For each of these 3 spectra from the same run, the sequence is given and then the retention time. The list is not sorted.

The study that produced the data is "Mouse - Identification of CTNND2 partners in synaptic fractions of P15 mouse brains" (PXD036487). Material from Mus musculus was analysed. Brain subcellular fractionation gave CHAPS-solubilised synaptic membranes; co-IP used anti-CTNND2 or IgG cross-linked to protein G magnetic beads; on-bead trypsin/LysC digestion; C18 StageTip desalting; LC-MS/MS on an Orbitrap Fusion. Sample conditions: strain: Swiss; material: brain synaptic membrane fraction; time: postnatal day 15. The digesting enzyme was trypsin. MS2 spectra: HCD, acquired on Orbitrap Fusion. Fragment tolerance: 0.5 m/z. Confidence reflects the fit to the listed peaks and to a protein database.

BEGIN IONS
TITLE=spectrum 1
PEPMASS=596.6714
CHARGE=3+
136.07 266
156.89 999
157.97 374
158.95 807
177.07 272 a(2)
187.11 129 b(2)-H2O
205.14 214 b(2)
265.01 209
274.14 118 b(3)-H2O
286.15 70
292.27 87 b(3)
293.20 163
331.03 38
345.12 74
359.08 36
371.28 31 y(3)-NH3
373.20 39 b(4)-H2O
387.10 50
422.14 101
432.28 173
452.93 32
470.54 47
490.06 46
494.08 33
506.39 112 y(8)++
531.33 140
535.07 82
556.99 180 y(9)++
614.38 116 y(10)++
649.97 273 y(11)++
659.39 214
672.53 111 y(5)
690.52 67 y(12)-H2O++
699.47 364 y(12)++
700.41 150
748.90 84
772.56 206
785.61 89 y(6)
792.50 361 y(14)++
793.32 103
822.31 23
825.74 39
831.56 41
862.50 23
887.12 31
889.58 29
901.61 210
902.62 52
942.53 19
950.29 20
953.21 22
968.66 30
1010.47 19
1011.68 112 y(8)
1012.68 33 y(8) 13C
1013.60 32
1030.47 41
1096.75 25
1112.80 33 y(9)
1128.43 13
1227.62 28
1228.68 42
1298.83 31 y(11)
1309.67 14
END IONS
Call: GFSVVADTPELQRIKK [almost certain, 99%]
Eluted at 44.1 min

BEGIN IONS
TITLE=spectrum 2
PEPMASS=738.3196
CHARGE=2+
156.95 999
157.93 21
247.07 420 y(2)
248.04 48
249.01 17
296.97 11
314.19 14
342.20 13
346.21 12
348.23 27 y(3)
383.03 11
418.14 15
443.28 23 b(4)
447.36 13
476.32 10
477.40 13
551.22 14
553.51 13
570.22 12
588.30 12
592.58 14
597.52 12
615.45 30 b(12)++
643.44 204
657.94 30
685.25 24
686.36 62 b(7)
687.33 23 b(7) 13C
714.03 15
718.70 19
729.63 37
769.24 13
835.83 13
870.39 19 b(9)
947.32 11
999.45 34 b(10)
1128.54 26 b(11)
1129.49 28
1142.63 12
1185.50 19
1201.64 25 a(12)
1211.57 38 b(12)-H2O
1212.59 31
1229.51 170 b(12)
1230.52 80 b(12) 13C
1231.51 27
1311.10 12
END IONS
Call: KGQEGGEPSEETPM [almost certain, 99%]
Eluted at 21.5 min

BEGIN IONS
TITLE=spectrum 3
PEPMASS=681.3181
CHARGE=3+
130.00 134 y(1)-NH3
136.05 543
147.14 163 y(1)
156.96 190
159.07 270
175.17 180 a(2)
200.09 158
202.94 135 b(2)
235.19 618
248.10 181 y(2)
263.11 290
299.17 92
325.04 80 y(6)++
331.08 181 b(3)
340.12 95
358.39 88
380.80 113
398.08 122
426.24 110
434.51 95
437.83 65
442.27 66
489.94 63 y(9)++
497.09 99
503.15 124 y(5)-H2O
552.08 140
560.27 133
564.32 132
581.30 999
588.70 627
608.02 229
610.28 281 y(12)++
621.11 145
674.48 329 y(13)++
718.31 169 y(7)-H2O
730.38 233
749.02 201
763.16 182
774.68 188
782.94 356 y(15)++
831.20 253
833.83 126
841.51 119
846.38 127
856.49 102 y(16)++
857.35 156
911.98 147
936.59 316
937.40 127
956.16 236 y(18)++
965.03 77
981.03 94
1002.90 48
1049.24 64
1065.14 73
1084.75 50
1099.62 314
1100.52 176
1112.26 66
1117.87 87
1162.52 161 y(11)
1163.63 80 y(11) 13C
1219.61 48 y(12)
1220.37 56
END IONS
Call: MAQFSEEGPSELSKDSATK [almost certain, 99%]
Eluted at 37.4 min